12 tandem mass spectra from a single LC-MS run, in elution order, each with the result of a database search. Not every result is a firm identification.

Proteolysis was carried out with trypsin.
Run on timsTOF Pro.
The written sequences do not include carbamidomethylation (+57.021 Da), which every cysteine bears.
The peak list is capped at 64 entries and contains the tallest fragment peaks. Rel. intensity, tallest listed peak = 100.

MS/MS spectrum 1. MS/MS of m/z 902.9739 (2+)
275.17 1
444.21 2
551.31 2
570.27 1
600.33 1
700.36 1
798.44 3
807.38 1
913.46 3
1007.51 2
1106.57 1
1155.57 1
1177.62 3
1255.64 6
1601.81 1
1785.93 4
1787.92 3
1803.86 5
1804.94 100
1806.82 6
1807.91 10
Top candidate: KEADAIAVDGGQVYIAGK [0.45]; or KEADALAVDGGQVYIAGK [0.45]
Assigned peaks under the best match: y3+ (275.17); b4+ (444.21); y5+ (551.31); b8+ (798.44); b9+ (913.46); y10+ (1007.51); y11+ (1106.57); b12+ (1155.57); y12+ (1177.62); b16+ (1601.81); precursor+ (1804.94)

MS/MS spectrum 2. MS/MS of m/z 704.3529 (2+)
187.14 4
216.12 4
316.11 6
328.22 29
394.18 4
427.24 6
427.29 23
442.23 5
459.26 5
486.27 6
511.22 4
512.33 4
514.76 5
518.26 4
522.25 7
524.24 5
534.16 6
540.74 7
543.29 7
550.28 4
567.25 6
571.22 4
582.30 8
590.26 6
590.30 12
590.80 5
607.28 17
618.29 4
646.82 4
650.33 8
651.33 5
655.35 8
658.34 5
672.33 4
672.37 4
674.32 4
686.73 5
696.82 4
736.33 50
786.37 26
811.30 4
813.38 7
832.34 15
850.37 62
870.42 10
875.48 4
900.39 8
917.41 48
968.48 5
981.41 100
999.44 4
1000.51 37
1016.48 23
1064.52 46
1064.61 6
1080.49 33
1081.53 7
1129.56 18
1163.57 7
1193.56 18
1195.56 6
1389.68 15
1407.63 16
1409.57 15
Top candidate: TLLVMNEGVEM(+15.99)R [0.99]
Modified residues: oxidation on M11
Molecular formula: C58H102N16O20S2
Calculated mass: 1406.6898 Da
Explained intensity: 57%
Bond coverage: 6 of 11
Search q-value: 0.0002
Assigned peaks: a2+ (187.14); b3+ (328.22); b4+ (427.29); y4-CH4SO+ (486.27); y9++ (540.74); y5-CH4SO+ (543.29); y5-NH3+ (590.26); y5+ (607.28); b6+ (672.37); y6+ (736.33); y7-CH4SO+ (786.37); y7+ (850.37); y8-CH4SO+ (917.41); y8+ (981.41); y9-CH4SO+ (1016.48); y9+ (1080.49); y10-CH4SO+ (1129.56); y10+ (1193.56)

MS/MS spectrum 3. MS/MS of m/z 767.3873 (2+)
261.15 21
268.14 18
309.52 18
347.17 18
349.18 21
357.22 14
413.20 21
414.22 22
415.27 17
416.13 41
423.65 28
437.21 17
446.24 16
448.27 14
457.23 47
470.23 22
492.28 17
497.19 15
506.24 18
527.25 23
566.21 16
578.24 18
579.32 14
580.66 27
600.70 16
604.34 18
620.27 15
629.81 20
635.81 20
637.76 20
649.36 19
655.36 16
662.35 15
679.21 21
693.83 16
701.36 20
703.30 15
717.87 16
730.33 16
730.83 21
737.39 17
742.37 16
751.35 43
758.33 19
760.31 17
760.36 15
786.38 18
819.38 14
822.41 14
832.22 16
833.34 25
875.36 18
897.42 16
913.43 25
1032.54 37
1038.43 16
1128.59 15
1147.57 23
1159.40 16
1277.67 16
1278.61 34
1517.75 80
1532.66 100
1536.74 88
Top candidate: KQMDPLAEELMTK [0.60]
Assigned peaks: b8++ (457.23); y4+ (492.28); b8+ (913.43)

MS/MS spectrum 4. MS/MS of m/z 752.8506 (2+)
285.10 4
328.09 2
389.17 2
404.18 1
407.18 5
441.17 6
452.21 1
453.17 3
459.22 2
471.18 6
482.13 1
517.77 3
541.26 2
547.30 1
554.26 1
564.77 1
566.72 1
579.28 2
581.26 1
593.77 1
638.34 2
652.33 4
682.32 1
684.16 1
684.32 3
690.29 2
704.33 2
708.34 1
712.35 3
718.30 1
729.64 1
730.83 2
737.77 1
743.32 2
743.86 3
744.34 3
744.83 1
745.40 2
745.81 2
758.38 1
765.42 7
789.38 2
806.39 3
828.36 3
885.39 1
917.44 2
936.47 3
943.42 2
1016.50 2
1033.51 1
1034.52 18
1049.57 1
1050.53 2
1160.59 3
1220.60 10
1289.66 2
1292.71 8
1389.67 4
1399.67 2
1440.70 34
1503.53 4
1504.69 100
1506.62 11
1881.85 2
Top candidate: HM(+15.99)WPGDLSAVYGR [0.90]
Modified residues: oxidation on M2
Molecular formula: C67H97N19O19S
Calculated mass: 1503.6929 Da
Explained intensity: 54%
Bond coverage: 5 of 12
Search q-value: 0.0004
Assigned peaks: b2+ (285.10); b3-CH4SO+ (407.18); b3-H2O+ (453.17); b3+ (471.18); y10++ (517.77); internal PGDLSA (541.26); y6+ (652.33); y12++ (684.32); precursor-NH3++ (744.34); y7+ (765.42); y10-H2O+ (1016.50); y10+ (1034.52); y11+ (1220.60); precursor+ (1504.69)

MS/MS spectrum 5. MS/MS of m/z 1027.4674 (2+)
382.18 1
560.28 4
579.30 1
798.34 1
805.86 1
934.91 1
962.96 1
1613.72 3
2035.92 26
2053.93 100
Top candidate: EPTIHPFPDTMSPECPAK [0.60]
Assigned peaks: b5-H2O+ (560.28); y14-H2O++ (798.34); y17++ (962.96); y14+ (1613.72); precursor+ (2053.93)

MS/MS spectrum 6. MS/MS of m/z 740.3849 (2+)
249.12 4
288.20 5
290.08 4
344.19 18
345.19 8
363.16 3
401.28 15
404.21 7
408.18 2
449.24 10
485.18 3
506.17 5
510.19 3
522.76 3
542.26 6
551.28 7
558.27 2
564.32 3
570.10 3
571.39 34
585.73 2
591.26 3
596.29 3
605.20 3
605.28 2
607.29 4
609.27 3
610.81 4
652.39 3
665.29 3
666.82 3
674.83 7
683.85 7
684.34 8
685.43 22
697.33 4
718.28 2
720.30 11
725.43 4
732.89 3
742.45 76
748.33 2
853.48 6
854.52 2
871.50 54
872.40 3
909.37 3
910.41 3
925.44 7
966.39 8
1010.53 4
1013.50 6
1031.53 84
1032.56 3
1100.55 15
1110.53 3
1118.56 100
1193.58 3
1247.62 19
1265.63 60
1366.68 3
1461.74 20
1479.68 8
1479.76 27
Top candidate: LTFSCEGNGLIIR [0.99]
Modified residues: only the fixed ones
Molecular formula: C64H106N18O20S
Calculated mass: 1478.7551 Da
Explained intensity: 81%
Bond coverage: 11 of 12
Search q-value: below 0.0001
Assigned peaks: internal TF (249.12); y2+ (288.20); internal CE (290.08); b3-H2O+ (344.19); y3+ (401.28); b4+ (449.24); y10-NH3++ (551.28); y5+ (571.39); b5-H2O+ (591.26); b5+ (609.27); y12-H2O++ (674.83); y12++ (683.85); y12++ isotope (684.34); y6+ (685.43); b6-H2O+ (720.30); y7-NH3+ (725.43); y7+ (742.45); y8-H2O+ (853.48); y8+ (871.50); b8+ (909.37); b9+ (966.39); y9+ (1031.53); y10-H2O+ (1100.55); y10+ (1118.56); y11-H2O+ (1247.62); y11+ (1265.63); y12+ (1366.68); precursor+ (1479.76)

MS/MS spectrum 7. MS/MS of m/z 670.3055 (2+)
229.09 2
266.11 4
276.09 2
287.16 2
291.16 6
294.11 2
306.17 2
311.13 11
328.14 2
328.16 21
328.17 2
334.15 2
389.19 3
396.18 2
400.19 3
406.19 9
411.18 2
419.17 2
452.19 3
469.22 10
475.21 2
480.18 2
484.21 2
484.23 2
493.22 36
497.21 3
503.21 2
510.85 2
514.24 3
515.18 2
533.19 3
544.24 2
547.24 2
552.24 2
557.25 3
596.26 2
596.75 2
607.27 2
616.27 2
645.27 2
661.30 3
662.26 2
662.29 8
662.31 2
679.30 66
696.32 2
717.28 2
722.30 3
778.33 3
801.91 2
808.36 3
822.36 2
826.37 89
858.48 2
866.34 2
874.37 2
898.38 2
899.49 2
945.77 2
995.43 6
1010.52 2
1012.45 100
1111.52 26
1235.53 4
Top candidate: NNVWFWSDGSK [0.99]
Modified residues: none
Molecular formula: C62H82N16O18
Calculated mass: 1338.5993 Da
Explained intensity: 78%
Bond coverage: 7 of 10
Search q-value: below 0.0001
Assigned peaks: b2+ (229.09); y3+ (291.16); b3-NH3+ (311.13); b3+ (328.16); internal WF (334.15); internal NVW (400.19); y4+ (406.19); y5-H2O+ (475.21); y5+ (493.22); b4-NH3+ (497.21); b4+ (514.24); b5+ (661.30); y6+ (679.30); y7-H2O+ (808.36); y7+ (826.37); y8-NH3+ (995.43); y8+ (1012.45); y9+ (1111.52)

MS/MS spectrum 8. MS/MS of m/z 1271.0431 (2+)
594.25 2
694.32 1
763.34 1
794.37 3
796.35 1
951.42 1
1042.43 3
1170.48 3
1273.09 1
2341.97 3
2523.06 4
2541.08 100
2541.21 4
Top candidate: SIFAM(+15.99)SQCTPDSSGYVTVGCMAR [0.60]
Assigned peaks: y5+ (594.25); b7-H2O+ (763.34); y7+ (794.37); b9+ (1042.43); precursor+ (2541.08)

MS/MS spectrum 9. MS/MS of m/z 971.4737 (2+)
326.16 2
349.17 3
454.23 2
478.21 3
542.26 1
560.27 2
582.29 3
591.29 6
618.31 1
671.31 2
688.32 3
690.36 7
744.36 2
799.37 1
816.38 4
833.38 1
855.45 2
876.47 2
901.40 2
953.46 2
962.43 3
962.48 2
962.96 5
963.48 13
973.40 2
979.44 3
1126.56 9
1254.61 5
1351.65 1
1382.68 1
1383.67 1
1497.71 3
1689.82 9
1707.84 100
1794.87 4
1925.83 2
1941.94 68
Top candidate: FSPLDQQYSSVVLEDSK [0.99]
Modified residues: none
Molecular formula: C86H132N20O31
Calculated mass: 1940.9367 Da
Explained intensity: 93%
Bond coverage: 12 of 16
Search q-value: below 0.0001
Assigned peaks: y3+ (349.17); internal PLDQ (454.23); y4+ (478.21); b5-H2O+ (542.26); b5+ (560.27); y5+ (591.29); b6-NH3+ (671.31); b6+ (688.32); y6+ (690.36); b7-NH3+ (799.37); b7+ (816.38); y8+ (876.47); b8-NH3+ (962.43); precursor-H2O++ (962.48); precursor-NH3++ (962.96); y9+ (963.48); b8+ (979.44); y10+ (1126.56); y11+ (1254.61); b12+ (1351.65); y12+ (1382.68); y12+ isotope (1383.67); y13+ (1497.71); y15-H2O+ (1689.82); y15+ (1707.84); y16+ (1794.87); precursor+ (1941.94)

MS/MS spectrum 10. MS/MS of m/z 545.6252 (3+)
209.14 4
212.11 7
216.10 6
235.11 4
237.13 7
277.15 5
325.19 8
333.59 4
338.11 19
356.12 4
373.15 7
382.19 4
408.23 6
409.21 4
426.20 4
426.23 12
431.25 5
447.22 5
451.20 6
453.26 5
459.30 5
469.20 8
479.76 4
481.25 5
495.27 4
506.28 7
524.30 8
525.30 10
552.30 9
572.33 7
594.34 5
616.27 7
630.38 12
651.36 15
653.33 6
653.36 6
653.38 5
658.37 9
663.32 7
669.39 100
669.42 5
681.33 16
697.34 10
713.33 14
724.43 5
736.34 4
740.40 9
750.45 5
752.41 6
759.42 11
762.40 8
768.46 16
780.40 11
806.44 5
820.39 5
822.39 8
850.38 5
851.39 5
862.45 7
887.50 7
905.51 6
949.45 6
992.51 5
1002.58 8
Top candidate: WEGIFPHVPNITPK [0.90]
Modified residues: none
Molecular formula: C79H115N19O19
Calculated mass: 1633.8617 Da
Explained intensity: 40%
Bond coverage: 6 of 13
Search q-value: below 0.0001
Assigned peaks: internal PNI (325.19); b3+ (373.15); internal PNIT (426.23); internal EGIF (447.22); y8++ (453.26); internal FPHV (481.25); internal IFPH (495.27); y5+ (572.33); y12-H2O++ (651.36); internal PHVPNI (658.37); y6+ (669.39); y7-H2O+ (750.45); y7+ (768.46); y8-H2O+ (887.50); y8+ (905.51); y9+ (1002.58)

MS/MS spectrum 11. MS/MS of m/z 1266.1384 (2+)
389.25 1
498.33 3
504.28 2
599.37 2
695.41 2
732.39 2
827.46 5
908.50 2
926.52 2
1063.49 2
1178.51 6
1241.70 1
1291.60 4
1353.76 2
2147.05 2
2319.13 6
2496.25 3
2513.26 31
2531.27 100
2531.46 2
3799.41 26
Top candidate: VITAITNNVNSLIDTDDDLDTLR [0.99]
Modified residues: none
Molecular formula: C106H179N29O42
Calculated mass: 2530.2762 Da
Explained intensity: 68%
Bond coverage: 12 of 22
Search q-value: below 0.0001
Assigned peaks: y3+ (389.25); b5+ (498.33); y4+ (504.28); b6+ (599.37); b7-H2O+ (695.41); y6+ (732.39); b8+ (827.46); b9+ (926.52); y9+ (1063.49); y10+ (1178.51); y11+ (1291.60); b13+ (1353.76); y19+ (2147.05); y21+ (2319.13); precursor+ (2531.27)

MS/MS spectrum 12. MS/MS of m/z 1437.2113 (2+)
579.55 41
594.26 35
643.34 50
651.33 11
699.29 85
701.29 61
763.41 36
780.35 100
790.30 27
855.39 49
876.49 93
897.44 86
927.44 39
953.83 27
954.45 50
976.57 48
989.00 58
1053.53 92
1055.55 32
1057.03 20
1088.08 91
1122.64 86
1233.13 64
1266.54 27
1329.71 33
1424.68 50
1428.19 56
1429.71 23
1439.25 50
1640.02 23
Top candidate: (-17.03)-QIDAGSGSVVGVNNNNEIFVLIDNVFR [0.90]
Modified residues: cyclisation to pyroglutamate on the N-terminus
Molecular formula: C126H197N35O42
Calculated mass: 2872.4355 Da
Explained intensity: 56%
Bond coverage: 7 of 26
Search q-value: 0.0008
Assigned peaks: b7-H2O+ (594.26); b8+ (699.29); y6+ (763.41); b9-H2O+ (780.35); y7+ (876.49); b10+ (897.44); b11+ (954.45); y17++ (989.00); b12+ (1053.53); y19++ (1088.08); y9+ (1122.64); precursor-H2O++ (1428.19)